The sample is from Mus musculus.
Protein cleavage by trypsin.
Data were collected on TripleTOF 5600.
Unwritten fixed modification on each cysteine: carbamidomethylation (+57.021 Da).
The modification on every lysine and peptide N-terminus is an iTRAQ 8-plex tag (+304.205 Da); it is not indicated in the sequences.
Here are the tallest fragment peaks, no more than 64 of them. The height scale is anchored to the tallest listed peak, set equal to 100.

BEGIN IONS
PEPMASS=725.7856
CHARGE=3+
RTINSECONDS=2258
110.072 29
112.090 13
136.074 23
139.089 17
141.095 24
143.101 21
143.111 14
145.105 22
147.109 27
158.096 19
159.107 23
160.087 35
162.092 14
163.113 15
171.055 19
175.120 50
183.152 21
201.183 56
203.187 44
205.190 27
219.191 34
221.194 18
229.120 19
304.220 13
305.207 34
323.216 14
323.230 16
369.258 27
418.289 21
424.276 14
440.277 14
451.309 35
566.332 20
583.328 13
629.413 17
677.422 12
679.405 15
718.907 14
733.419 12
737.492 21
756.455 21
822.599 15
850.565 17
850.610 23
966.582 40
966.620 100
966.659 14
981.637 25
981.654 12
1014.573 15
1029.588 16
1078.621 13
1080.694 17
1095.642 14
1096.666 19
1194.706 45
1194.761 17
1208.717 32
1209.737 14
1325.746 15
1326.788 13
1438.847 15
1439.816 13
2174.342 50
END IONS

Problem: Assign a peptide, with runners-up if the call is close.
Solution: KLMVEPLQNILIR
Match confidence: high

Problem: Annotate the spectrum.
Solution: 175.120 = y1, 756.455 = y6, 966.620 = y8, 1095.642 = y9, 1194.706 = y10, 1325.746 = y11, 1438.847 = y12, 369.258 = b1(2+), 850.610 = b2, 981.637 = b3, 1080.694 = b4, 1209.737 = b5, 1078.621 = y9-17, 822.599 = a2

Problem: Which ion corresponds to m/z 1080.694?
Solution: The annotation at m/z 1080.694 is b4, which stands for the first 4 residues (KLMV), charge 1+.

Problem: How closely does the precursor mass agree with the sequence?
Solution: The error is -3.9 ppm relative to the theoretical m/z of 725.7884.

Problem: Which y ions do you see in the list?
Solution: y1, y6, y8, y9, y10, y11 and y12.

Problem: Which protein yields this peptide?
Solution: Cullin-2 (Cul2, Q9D4H8), residues 149 to 161.